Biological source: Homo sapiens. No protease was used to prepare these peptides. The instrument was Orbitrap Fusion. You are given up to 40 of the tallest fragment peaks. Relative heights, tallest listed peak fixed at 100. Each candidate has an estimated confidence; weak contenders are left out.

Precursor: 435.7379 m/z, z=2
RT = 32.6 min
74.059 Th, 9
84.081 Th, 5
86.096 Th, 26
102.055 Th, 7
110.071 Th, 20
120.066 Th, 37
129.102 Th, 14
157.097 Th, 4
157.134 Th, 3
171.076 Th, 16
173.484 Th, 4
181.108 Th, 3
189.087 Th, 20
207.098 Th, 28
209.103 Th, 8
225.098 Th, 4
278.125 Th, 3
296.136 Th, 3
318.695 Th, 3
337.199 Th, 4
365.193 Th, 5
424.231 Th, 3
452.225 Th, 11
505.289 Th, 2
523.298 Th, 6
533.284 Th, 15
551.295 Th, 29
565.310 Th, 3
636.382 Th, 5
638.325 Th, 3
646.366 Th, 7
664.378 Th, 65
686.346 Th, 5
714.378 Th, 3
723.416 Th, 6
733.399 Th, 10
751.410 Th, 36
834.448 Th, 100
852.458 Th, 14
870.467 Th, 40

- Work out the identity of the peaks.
  y1 120.07
y2 207.10
y7 714.38
b2 157.10
b4 365.19
b5 452.23
b6 551.30
b7 664.38
b8 751.41
y1-H2O 102.06
y2-H2O 189.09
b6-H2O 533.28
b7-H2O 646.37
b8-H2O 733.40
a2 129.10
a4 337.20
a5 424.23
a6 523.30
a7 636.38
a8 723.42
precursor 870.47
int(AH-CO) 181.11
int(AH) 209.10
int(HS) 225.10
int(AHS-H2O) 278.13
int(AHS) 296.14
T immonium 74.06
L/I immonium 86.10
H immonium 110.07

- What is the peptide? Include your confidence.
  1. GVAHSVIST: 99%

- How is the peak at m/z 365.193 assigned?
  m/z 365.193 represents b4, namely the first 4 residues (GVAH), charge 1+.

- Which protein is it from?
  Nuclear factor 1 B-type (NFIB, O00712), residues 349 to 357.